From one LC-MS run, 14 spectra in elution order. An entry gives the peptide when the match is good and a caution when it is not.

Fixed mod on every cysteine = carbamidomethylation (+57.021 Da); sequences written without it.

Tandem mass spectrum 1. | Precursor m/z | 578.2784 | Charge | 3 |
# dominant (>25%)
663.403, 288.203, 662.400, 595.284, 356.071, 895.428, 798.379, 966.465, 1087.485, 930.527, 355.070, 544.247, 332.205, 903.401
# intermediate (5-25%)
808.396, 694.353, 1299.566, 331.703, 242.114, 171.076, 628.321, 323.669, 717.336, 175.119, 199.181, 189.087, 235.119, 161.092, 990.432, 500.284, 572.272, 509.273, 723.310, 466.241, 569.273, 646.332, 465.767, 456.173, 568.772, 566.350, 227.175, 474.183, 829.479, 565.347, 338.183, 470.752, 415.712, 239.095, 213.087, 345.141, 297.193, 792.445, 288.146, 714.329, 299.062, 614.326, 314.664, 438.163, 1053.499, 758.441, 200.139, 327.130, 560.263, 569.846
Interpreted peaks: none made
Best match: no reliable match
Observed mass: 1731.813 Da
A peptide near this m/z would explain some peaks: TSASNVEQYR (2+), giving y1 = 175.119, b2 = 189.087, y2 = 338.183, y3 = 466.241, b6 = 560.263, y4 = 595.284, y5 = 694.353, y6 = 808.396, y7 = 895.428, y8 = 966.465, y9 = 1053.499

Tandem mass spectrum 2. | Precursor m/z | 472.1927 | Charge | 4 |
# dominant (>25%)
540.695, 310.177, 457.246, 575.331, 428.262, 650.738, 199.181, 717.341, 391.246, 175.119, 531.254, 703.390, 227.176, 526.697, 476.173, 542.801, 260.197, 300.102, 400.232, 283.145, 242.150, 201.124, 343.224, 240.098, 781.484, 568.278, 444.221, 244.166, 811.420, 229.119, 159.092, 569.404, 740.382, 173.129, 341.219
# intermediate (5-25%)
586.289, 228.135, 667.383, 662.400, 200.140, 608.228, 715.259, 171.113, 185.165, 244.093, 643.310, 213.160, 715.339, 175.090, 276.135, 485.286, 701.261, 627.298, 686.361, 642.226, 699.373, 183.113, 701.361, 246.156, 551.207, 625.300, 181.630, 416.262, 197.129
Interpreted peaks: none made
Best match: none found
Observed mass: 1884.742 Da

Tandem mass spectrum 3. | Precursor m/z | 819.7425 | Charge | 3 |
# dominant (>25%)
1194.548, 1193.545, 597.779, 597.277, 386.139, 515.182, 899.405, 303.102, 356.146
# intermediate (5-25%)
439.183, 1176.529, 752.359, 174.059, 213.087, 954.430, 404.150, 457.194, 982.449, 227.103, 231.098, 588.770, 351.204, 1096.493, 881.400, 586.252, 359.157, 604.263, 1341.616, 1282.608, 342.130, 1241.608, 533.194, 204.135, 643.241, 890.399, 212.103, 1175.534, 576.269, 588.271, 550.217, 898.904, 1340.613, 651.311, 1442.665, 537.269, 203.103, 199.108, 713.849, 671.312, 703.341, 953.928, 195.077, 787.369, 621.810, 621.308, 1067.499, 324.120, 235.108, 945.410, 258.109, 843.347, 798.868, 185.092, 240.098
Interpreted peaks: none made
Best match: no peptide assigned
Observed mass: 2456.206 Da

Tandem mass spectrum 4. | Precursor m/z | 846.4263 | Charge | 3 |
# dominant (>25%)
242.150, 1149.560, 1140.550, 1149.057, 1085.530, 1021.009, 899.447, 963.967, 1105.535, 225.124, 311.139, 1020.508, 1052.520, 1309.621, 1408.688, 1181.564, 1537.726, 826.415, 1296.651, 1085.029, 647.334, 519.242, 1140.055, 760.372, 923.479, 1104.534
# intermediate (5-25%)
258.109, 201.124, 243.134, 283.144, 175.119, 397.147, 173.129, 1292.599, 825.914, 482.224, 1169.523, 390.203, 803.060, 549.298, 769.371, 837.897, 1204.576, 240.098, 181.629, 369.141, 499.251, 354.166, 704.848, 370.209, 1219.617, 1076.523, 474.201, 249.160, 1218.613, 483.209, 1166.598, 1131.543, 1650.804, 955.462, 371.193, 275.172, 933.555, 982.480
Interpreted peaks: none made
Best match: none found
Observed mass: 2536.257 Da

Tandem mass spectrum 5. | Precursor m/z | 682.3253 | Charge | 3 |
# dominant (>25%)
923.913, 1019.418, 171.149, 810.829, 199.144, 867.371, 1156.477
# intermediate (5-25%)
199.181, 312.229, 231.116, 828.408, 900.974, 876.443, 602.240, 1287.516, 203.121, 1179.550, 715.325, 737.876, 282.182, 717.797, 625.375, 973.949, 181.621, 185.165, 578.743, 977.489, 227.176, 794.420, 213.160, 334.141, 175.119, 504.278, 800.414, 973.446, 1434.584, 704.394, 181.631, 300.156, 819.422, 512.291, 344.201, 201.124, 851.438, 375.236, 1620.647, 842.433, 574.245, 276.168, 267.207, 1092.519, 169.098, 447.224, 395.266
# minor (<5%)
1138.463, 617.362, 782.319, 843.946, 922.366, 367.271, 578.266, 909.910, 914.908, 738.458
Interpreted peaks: none made
Best match: no reliable match
Observed mass: 2043.954 Da

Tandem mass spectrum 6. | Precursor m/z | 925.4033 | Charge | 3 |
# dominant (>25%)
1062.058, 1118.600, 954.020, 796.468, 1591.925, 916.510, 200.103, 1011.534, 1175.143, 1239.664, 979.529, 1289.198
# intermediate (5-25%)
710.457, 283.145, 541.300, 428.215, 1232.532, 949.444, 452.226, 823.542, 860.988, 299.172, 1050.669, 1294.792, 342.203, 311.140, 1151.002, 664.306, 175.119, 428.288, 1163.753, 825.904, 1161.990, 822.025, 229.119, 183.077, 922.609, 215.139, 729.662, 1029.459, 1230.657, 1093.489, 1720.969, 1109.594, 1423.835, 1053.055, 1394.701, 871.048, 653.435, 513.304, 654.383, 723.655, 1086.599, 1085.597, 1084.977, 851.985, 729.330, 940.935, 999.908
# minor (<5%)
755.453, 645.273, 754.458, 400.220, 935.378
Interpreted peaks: none made
Best match: not identified
Observed mass: 2773.188 Da
A peptide near this m/z would explain some peaks: AQVEIITDGEEPAEMIQVLGPKPALK (3+), giving b2 = 200.103, b3 = 299.172, b4 = 428.215, y4 = 428.288, b5 = 541.300, y6 = 653.435, b6 = 654.383, y7 = 710.457, y8 = 823.542, y9 = 922.609, y10 = 1050.669, y11 = 1163.753, y12 = 1294.792, y13 = 1423.835, y15 = 1591.925, y16 = 1720.969

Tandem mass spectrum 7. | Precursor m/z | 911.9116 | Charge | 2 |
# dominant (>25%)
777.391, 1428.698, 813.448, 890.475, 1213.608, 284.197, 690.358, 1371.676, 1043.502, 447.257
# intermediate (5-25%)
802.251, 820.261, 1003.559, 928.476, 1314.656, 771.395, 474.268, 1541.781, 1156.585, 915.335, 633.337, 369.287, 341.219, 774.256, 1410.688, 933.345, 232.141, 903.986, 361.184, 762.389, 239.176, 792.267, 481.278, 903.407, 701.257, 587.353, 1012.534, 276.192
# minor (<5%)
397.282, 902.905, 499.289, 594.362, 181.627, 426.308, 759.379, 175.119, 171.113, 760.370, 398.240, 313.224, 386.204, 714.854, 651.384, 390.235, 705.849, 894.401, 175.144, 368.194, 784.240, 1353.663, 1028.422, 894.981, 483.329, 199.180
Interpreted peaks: none made
Best match: not identified
Observed mass: 1821.809 Da

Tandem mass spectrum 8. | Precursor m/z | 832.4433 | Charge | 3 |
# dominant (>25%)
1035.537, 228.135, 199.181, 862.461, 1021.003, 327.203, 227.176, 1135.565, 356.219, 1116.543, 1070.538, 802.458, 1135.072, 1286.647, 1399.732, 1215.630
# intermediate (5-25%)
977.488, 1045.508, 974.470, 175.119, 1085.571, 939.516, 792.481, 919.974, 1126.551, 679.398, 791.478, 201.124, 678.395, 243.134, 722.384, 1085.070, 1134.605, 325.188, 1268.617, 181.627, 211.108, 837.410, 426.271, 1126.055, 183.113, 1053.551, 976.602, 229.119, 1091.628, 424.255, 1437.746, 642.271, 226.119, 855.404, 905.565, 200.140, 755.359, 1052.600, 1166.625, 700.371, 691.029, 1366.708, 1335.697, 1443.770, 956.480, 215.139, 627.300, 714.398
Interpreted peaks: none made
Best match: no peptide assigned
Observed mass: 2494.308 Da
A peptide near this m/z would explain some peaks: LLEVSDDPQVLAVAAHDVGEYVR (3+), giving y1 = 175.119, b2 = 227.176, b3 = 356.219, y6 = 722.384, y7 = 837.410, y8 = 974.470, y9 = 1045.508, y10 = 1116.543, y12 = 1286.647, y13 = 1399.732

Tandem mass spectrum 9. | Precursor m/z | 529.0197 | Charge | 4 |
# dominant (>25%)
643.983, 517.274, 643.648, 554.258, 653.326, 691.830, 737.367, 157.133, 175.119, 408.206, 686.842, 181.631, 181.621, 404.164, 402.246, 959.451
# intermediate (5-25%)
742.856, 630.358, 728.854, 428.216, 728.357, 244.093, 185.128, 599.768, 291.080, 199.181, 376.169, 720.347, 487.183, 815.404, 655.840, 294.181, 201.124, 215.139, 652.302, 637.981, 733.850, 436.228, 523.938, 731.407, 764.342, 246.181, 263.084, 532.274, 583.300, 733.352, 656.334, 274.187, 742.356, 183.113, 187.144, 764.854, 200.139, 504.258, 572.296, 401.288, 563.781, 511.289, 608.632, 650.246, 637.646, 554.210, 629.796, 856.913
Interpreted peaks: none made
Best match: unassigned
Observed mass: 2112.050 Da

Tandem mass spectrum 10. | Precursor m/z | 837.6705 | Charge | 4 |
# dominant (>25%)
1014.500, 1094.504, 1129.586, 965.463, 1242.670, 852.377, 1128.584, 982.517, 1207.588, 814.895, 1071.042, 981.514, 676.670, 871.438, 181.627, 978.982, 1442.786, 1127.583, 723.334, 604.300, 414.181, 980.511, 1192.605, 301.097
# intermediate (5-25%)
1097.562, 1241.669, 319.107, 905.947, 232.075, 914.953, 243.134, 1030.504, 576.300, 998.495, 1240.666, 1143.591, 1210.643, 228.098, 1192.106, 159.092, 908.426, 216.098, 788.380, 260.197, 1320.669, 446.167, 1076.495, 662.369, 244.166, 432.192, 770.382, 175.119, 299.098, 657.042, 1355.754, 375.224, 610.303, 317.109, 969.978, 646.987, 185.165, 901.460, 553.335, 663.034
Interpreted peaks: none made
Best match: no reliable match
Observed mass: 3346.653 Da
A peptide near this m/z would explain some peaks: ACSIIFPLIYSEMK (2+), giving b2 = 232.075, b3 = 319.107, b4 = 432.192, y8 = 980.511, y9 = 1127.583, y10 = 1240.666

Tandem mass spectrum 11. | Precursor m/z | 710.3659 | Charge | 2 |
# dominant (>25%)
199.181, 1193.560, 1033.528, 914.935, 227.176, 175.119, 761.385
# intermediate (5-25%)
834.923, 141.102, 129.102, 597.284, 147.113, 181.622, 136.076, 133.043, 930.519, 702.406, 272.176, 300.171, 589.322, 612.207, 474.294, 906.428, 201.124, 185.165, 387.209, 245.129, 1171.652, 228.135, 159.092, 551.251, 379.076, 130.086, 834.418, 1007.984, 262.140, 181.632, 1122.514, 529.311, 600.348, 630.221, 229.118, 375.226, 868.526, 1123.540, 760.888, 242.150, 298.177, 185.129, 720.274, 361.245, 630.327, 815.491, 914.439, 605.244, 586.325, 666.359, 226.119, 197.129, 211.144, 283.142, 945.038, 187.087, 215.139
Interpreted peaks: none made
Best match: no reliable match
Observed mass: 1418.717 Da

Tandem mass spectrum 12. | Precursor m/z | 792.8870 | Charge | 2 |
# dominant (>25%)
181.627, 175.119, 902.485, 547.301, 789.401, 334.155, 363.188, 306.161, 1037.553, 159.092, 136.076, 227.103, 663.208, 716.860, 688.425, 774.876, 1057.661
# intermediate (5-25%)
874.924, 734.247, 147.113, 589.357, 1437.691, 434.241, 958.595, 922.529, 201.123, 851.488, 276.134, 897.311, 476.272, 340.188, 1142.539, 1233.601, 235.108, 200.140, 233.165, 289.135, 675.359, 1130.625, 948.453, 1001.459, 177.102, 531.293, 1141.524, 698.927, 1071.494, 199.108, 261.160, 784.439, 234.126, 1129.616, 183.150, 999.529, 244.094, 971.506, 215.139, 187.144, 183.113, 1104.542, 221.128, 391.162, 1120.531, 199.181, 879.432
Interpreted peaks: none made
Best match: unidentified
Observed mass: 1583.759 Da

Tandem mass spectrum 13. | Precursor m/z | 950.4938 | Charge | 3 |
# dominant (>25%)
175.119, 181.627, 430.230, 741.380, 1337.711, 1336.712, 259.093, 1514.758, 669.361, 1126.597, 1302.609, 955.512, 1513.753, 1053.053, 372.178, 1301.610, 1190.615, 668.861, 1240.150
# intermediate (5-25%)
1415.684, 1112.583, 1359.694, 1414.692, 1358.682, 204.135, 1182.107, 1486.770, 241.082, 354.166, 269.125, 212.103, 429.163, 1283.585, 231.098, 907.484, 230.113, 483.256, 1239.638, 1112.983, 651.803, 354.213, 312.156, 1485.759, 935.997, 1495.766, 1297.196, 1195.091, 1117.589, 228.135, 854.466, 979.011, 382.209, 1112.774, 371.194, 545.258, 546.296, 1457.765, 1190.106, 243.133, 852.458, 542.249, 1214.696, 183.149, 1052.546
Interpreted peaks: none made
Best match: none found
Observed mass: 2848.460 Da

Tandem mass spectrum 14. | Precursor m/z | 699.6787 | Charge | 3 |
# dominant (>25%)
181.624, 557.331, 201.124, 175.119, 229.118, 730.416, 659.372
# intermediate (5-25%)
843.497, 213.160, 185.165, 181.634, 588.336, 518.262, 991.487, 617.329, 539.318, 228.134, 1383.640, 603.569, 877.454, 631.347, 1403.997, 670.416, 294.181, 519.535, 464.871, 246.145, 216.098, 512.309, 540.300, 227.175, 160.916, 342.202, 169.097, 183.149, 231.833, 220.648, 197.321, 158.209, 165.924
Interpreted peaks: a2 = 201.124, b2 = 229.118, b3 = 342.202, y6 = 588.336, y7 = 659.372, y10 = 991.487, y13 = 1383.640
Best match: DILSWVNFMNSMAAEAAVK
Assignment confidence: probable
Other possibilities: none close
Molecular formula: C93H145N23O28S2
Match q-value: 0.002
Observed mass: 2096.014 Da
Residues the ladder does not order: D1-I2, S4-V6, N7-M9, N10-M12, A14-K19

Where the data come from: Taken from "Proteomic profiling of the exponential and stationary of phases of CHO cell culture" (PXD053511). Sample from Cricetulus griseus. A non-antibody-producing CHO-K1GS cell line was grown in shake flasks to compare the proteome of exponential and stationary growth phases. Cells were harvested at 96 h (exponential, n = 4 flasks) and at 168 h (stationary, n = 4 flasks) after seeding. The sample: strain: CHO-K1GS (non-antibody producing); material: cell pellet; medium: CD FortiCHO with 4 mM L-glutamine; treatment: cycloheximide before harvest; dose: 100 µg/ml for 5 min; time: 96 h (exponential phase). Enzyme used for proteolysis: trypsin. Mass spectrometer: Orbitrap Eclipse. Fragmentation method: HCD.